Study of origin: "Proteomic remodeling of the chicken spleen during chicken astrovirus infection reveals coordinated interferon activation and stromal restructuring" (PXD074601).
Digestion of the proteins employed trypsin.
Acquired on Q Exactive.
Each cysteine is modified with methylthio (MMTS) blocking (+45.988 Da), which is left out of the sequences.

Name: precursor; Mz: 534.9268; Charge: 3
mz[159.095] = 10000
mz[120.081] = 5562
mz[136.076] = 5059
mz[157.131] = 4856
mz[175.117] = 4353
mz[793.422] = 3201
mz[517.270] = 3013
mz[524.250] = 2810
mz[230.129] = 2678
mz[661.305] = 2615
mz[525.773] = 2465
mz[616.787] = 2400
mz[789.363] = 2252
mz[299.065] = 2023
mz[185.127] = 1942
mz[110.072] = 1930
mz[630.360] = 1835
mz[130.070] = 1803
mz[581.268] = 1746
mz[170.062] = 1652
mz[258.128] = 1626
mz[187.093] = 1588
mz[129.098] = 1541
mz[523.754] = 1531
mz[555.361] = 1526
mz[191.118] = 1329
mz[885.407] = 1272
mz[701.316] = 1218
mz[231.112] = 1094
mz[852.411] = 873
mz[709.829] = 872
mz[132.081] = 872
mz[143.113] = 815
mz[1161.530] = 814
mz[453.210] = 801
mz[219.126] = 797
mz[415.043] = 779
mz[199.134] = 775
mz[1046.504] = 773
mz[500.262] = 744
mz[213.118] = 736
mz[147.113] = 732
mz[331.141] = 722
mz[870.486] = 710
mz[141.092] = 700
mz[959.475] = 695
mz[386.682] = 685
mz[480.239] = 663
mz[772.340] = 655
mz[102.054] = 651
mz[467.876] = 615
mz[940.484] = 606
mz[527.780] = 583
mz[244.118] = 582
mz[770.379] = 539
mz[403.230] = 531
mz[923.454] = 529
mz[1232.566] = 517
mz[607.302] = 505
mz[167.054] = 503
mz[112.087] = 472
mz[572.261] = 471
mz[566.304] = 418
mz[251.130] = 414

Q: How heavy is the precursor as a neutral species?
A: 1601.759 Da, calculated as (m/z − 1.00728) × 3.

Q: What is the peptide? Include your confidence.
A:
1. ALWADSGIQHAYDR | 0.99

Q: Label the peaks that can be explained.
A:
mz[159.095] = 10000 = ?
mz[120.081] = 5562 = ?
mz[136.076] = 5059 = Imm-Y
mz[157.131] = 4856 = a2
mz[175.117] = 4353 = y1
mz[793.422] = 3201 = ?
mz[517.270] = 3013 = ?
mz[524.250] = 2810 = y4
mz[230.129] = 2678 = ?
mz[661.305] = 2615 = y5
mz[525.773] = 2465 = ?
mz[616.787] = 2400 = y11++
mz[789.363] = 2252 = y6
mz[299.065] = 2023 = ?
mz[185.127] = 1942 = b2
mz[110.072] = 1930 = Imm-H
mz[630.360] = 1835 = ?
mz[130.070] = 1803 = ?
mz[581.268] = 1746 = y10++
mz[170.062] = 1652 = ?
mz[258.128] = 1626 = ?
mz[187.093] = 1588 = ?
mz[129.098] = 1541 = ?
mz[523.754] = 1531 = y9++
mz[555.361] = 1526 = ?
mz[191.118] = 1329 = ?
mz[885.407] = 1272 = ?
mz[701.316] = 1218 = ?
mz[231.112] = 1094 = ?
mz[852.411] = 873 = ?
mz[709.829] = 872 = y12++
mz[132.081] = 872 = ?
mz[143.113] = 815 = ?
mz[1161.530] = 814 = y10
mz[453.210] = 801 = y3
mz[219.126] = 797 = ?
mz[415.043] = 779 = ?
mz[199.134] = 775 = ?
mz[1046.504] = 773 = y9
mz[500.262] = 744 = ?
mz[213.118] = 736 = ?
mz[147.113] = 732 = ?
mz[331.141] = 722 = ?
mz[870.486] = 710 = ?
mz[141.092] = 700 = ?
mz[959.475] = 695 = y8
mz[386.682] = 685 = ?
mz[480.239] = 663 = y8++
mz[772.340] = 655 = y6-NH3
mz[102.054] = 651 = ?
mz[467.876] = 615 = ?
mz[940.484] = 606 = ?
mz[527.780] = 583 = ?
mz[244.118] = 582 = ?
mz[770.379] = 539 = ?
mz[403.230] = 531 = ?
mz[923.454] = 529 = ?
mz[1232.566] = 517 = y11
mz[607.302] = 505 = ?
mz[167.054] = 503 = ?
mz[112.087] = 472 = Imm-R-NH3
mz[572.261] = 471 = y10-H2O++
mz[566.304] = 418 = ?
mz[251.130] = 414 = ?
Probable second peptide in the scan: QFYINVER (2+, m/z 534.78): y3 at 403.230 | y4 at 517.270 | y5 at 630.360 | y6 at 793.422 | y7 at 940.484